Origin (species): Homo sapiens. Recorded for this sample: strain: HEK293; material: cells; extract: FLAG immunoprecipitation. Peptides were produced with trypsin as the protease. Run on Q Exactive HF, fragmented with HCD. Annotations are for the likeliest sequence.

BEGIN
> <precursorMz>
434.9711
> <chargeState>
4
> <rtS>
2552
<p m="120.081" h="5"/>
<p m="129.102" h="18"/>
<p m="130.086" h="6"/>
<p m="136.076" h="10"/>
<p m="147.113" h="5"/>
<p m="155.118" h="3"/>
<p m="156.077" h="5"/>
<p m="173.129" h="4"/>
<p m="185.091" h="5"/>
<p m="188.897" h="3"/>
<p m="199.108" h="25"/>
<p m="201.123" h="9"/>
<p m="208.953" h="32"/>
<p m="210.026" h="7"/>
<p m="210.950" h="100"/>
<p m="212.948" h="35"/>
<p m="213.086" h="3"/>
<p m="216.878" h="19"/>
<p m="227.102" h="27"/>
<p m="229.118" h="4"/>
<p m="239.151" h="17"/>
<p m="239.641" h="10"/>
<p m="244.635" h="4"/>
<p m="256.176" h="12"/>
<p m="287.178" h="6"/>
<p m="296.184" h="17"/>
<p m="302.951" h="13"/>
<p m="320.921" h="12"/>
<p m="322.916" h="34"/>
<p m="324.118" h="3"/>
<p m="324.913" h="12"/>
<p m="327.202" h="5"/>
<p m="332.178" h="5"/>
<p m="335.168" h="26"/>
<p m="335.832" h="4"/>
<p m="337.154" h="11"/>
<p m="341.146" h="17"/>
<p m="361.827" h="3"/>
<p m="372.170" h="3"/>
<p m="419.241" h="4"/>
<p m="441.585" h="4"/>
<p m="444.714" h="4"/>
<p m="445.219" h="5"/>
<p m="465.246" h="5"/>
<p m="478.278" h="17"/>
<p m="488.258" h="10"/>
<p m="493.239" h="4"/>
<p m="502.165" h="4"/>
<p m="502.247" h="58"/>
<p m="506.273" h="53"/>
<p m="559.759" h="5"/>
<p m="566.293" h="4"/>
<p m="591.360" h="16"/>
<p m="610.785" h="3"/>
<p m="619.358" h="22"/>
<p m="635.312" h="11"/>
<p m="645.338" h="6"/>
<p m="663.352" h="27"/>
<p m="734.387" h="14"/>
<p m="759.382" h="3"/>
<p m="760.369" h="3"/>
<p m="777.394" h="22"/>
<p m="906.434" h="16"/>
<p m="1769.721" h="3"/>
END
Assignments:
- y1-H2O, 129.102
- y1-NH3, 130.086
- immonium Y, 136.076
- y1, 147.113
- int. SL-CO, 173.129
- int. DP-CO, 185.091
- int. PT, 199.108
- int. SL, 201.123
- int. DP, 213.086
- int. PE, 227.102
- int. LD, 229.118
- b2-NH3, 239.151
- b4-H2O²⁺, 244.635
- b2, 256.176
- int. PTK, 327.202
- y6²⁺, 332.178
- y9³⁺, 335.168
- y3, 337.154
- int. PEN, 341.146
- b3, 419.241
- y8-H2O²⁺, 444.714
- y4, 465.246
- a4, 478.278
- b4-H2O, 488.258
- y9-H2O²⁺, 493.239
- y9²⁺, 502.247
- b4, 506.273
- y10²⁺, 559.759
- y5, 566.293
- a5, 591.360
- b5, 619.358
- y6-H2O, 645.338
- y6, 663.352
- b6, 734.387
- y7-H2O, 759.382
- y7-NH3, 760.369
- y7, 777.394
- y8, 906.434
Matches:
#1 VRYSLDPENPTKSCK (0.99)
Molecular formula: C74H121N21O25S
Calculated mass: 1735.8563 Da
Mass error: -0.6 ppm
Explained intensity: 59%
Cleavages seen: 12 of 14
From protein: Large ribosomal subunit protein uL22 (RPL17, P18621)
Organism: Homo sapiens
Neutral mass: 1735.855 Da
Order not fixed by the main ion series: V1-R2, S13-C14